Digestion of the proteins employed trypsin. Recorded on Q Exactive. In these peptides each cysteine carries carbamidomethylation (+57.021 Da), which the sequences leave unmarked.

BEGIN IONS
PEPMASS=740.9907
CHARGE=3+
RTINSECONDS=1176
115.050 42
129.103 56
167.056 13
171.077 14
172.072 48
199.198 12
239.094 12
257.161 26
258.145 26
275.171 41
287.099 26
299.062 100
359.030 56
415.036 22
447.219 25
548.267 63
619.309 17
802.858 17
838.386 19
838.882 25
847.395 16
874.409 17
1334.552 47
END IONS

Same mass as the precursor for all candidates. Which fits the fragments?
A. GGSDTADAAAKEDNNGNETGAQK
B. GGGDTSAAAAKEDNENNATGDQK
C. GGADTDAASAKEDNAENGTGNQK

B
Matches (b and y ions) = 2 for A, 11 for B and 3 for C.

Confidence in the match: 0.99
Annotation: b_2 at 115.050, y_1-H2O at 129.103, b_3 at 172.072, y_2-H2O at 257.161, y_2-NH3 at 258.145, y_2 at 275.171, b_4 at 287.099, y_4 at 447.219, y_5 at 548.267, y_6 at 619.309, y_15²⁺ at 802.858, y_16²⁺ at 838.386, y_16²⁺+i at 838.882, y_8 at 847.395, y_12 at 1334.552